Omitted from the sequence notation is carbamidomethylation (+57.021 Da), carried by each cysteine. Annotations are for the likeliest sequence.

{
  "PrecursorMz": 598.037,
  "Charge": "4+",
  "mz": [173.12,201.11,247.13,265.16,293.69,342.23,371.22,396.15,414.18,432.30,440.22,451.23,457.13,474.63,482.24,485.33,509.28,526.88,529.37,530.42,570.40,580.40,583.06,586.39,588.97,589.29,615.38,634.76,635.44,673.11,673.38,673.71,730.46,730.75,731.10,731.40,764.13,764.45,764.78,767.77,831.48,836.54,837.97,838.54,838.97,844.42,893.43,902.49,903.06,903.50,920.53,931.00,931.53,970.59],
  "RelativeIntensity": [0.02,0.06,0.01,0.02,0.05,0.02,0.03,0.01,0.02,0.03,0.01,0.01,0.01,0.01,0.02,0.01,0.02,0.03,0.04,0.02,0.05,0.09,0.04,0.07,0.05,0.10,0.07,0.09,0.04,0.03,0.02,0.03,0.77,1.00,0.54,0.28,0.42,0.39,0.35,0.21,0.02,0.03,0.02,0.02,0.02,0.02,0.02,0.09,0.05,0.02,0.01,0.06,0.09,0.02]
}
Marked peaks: y3 +WAR at 432.30, y4 +P at 529.37, y5 +G at 586.39, y5++ at 293.69, y11++ at 615.38, y16+++ at 634.76, y19+++ +GDD at 730.75, y20+++ +T at 764.13, b2 +VT at 201.11, b16++ at 902.49, b17++ +G at 931.00, b18-H2O++ at 970.59, a2 at 173.12, y4 13C at 530.42
First choice: VTGDDWSRNERVTGTEGPWAR - probable
Mods: none
Monoisotopic mass: 2388.1207 Da
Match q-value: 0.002
From protein: Carboxysome shell protein (BAE27_10680, A0A1E7YL28)
Organism: Acidithiobacillus caldus
Measured neutral mass: 2388.119 Da
Residues whose order the peaks leave open: G3-D5, W6-E10, R11-E16, W19-R21

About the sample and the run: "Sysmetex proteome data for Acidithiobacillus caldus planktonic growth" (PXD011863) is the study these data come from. The sample was taken from Acidithiobacillus caldus. Recorded for this sample: material: planktonic cells. The digest was prepared with trypsin. Data acquired on LTQ Orbitrap Elite. The fragment scans are low resolution (about ±0.5 m/z).